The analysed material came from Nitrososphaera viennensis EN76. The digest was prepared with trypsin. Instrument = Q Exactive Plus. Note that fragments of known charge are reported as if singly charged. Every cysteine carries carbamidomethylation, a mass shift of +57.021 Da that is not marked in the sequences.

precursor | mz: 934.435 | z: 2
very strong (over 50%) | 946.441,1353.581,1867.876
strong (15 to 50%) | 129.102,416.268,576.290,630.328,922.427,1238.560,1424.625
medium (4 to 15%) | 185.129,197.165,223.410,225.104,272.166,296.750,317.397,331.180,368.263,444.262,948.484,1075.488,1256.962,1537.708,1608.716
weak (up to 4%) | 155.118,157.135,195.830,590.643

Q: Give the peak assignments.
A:
157.14  AI-CO internal
185.13  AI internal
331.18  b3
416.27  a4
444.26  b4
576.29  y5
630.33  b6
922.43  b8
946.44  y9
1075.49  y10
1238.56  y11
1353.58  y12
1424.63  y13
1537.71  y14
1608.72  y15
1867.88  precursor

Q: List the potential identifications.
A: KMAIADYEPASDVGNMR [99%]

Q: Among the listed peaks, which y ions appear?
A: y5, y9, y10, y11, y12, y13, y14 and y15.

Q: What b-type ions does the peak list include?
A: b3, b4, b6 and b8.